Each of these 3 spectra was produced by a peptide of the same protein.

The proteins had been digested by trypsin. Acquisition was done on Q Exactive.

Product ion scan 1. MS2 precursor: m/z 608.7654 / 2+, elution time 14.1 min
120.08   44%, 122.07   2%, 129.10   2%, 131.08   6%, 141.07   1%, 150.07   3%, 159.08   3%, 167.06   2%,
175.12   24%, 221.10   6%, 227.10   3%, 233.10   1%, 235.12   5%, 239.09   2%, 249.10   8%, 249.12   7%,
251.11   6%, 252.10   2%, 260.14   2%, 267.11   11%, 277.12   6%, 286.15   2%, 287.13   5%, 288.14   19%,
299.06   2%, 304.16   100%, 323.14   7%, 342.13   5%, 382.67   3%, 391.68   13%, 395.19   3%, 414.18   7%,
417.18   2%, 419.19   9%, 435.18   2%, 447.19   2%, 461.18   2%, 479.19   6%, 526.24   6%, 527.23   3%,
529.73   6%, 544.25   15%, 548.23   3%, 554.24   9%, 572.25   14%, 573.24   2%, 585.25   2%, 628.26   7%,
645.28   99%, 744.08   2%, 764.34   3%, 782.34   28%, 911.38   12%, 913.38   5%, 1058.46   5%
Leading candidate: GTFEHPEDER
Match probability: 99%
Other possibilities: none close
Explained peaks: immonium F = 120.08, a2 = 131.08, b2-H2O = 141.07, b2 = 159.08, y1 = 175.12, PE internal = 227.10, HP internal = 235.12, EH-H2O internal = 249.10, TF internal = 249.12, EH internal = 267.11, FE internal = 277.12, y2-H2O = 286.15, y2-NH3 = 287.13, b3-H2O = 288.14, y2 = 304.16, y5++ = 323.14, PED internal = 342.13, y6-H2O++ = 382.67, y6++ = 391.68, FEH internal = 414.18, b4-H2O = 417.18, y3 = 419.19, b4 = 435.18, y7-H2O++ = 447.19, HPED internal = 479.19, y8++ = 529.73, a5 = 544.25, y4 = 548.23, b5-H2O = 554.24, b5 = 572.25, y5-NH3 = 628.26, y5 = 645.28, y6-H2O = 764.34, y6 = 782.34, y7 = 911.38, b8 = 913.38, y8 = 1058.46

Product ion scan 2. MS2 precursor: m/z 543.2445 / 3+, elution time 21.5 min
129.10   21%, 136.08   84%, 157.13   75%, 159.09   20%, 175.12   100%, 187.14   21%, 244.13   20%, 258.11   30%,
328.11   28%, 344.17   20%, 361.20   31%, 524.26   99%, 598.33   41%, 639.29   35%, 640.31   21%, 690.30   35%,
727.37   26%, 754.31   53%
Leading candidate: AIRQEEM[+15.9949]DDYWR
Match probability: 99%
Other possibilities: none close
Explained peaks: immonium Y = 136.08, a2 = 157.13, immonium W = 159.09, y1 = 175.12, QE internal = 258.11, y2-NH3 = 344.17, y2 = 361.20, y3 = 524.26, b5 = 598.33, y4 = 639.29, b6 = 727.37, y5 = 754.31

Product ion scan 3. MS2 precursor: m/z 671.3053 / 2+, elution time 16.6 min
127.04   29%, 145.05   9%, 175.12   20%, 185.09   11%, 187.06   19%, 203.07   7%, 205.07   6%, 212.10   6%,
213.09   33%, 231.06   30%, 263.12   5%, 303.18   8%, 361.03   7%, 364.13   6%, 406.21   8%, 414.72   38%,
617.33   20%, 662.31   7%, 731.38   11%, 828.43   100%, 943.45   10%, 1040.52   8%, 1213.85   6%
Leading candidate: DDAPDPNGSAVQR
Match probability: 99%
Other possibilities: none close
Explained peaks: y1 = 175.12, PD-CO internal = 185.09, a2 = 203.07, PN internal = 212.10, PD internal = 213.09, b2 = 231.06, y2 = 303.18, y8-NH3++ = 406.21, y8++ = 414.72, y6 = 617.33, y7 = 731.38, y8 = 828.43, y9 = 943.45, y10 = 1040.52

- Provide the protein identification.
  adenosine deaminase (AFUA_3G15090, Q4WZ26, Aspergillus fumigatus).

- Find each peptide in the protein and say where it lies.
  DDAPDPNGSAVQR (23-35), AIRQEEMDDYWR (73-84), GTFEHPEDER (87-96).

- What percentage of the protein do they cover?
  Coverage 6% (35/587 residues).